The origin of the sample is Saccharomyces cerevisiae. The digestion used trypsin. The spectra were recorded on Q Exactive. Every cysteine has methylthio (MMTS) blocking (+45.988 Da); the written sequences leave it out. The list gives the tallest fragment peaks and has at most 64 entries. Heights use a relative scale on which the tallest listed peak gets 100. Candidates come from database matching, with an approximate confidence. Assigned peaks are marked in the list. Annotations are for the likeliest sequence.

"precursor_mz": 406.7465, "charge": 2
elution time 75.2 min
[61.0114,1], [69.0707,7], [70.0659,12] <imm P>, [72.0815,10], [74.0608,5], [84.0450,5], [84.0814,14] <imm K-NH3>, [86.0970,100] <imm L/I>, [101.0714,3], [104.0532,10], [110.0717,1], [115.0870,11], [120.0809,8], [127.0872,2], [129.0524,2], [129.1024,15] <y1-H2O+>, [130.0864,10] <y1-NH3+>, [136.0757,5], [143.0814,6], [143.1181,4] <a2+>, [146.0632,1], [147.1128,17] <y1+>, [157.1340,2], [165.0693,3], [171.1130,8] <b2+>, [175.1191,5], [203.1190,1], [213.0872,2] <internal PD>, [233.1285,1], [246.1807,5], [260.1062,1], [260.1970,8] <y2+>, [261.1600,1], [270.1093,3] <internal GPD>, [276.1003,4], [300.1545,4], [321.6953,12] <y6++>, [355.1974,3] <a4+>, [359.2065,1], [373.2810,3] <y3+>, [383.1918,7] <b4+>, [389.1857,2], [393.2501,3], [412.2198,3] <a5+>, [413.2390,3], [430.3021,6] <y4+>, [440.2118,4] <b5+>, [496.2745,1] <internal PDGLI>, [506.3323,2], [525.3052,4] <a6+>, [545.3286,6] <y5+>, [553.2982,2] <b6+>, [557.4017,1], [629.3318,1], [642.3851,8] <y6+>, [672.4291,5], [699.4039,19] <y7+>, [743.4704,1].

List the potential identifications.
IGPDGLIK
Chance of being right: 0.99